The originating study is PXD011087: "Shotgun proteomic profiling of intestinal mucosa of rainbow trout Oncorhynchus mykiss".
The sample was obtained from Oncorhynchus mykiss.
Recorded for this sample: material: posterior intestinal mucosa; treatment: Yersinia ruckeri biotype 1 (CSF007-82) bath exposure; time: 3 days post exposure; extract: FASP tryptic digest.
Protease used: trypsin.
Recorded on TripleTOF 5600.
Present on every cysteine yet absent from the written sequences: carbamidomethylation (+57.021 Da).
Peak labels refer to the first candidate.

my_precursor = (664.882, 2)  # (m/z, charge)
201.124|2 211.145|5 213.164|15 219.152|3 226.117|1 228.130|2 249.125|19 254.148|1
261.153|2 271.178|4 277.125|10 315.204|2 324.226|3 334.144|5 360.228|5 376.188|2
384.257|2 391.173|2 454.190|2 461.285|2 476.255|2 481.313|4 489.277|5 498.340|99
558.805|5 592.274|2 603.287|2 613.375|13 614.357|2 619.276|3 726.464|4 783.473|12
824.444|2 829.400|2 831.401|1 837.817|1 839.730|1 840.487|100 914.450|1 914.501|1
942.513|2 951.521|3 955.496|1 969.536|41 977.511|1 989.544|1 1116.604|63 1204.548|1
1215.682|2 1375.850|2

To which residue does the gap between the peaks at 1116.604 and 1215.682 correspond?
For a gap of 99.078, the match is valine (V), with residue mass 99.068.

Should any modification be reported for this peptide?
None to report.

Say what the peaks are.
* 211.145 = int. PL
* 271.178 = y2-NH3+
* 324.226 = int. PLI
* 360.228 = b3+
* 376.188 = int. VFE
* 384.257 = y3-NH3+
* 481.313 = y4-NH3+
* 498.340 = y4+
* 558.805 = y10++
* 783.473 = y7+
* 840.487 = y8+
* 951.521 = y9-H2O+
* 969.536 = y9+
* 1116.604 = y10+
* 1215.682 = y11+

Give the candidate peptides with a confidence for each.
LVFEGGIDPLIR
Reliability: 0.99